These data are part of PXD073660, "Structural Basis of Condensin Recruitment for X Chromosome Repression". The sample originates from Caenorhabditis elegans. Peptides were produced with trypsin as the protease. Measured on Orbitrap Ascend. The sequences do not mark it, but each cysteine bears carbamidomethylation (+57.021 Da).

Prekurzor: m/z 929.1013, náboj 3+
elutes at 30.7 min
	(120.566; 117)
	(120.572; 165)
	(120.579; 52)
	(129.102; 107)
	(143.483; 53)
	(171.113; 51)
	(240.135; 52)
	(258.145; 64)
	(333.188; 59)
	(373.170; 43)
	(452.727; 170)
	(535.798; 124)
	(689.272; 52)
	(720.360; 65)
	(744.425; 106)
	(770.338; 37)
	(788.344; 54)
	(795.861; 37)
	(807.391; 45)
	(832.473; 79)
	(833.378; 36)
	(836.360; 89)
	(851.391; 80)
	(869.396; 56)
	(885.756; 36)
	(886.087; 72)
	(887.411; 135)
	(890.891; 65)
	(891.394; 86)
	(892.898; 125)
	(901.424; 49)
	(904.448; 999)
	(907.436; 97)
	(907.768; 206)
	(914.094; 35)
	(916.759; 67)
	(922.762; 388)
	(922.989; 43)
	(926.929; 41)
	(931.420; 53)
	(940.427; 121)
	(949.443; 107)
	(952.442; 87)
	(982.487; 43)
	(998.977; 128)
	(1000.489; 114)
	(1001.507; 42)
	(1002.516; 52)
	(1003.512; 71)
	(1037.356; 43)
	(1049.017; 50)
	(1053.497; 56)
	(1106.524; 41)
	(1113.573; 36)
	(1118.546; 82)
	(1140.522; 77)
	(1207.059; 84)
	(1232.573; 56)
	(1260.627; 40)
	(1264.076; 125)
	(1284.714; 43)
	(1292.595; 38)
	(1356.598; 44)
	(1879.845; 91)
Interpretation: SK[Carbamyl]DSNDVVILNSNSESTTGEENKM[Oxidation]K (prob. 40%)
Precursor neutral mass: 2784.282 Da
Matched peaks:
- y1-H2O, 129.102
- y14-H2O^2+, 770.338
- y7-H2O, 833.378
- y15^2+, 836.360
- y7, 851.391
- y16^2+, 892.898
- parent-CH4SO^3+, 907.768
- y17-H2O^2+, 940.427
- y17^2+, 949.443
- y8, 952.442
- y18^2+, 998.977
- y9, 1053.497
- y10, 1140.522
- y23^2+, 1264.076
- y12-CH4SO, 1292.595
- y12, 1356.598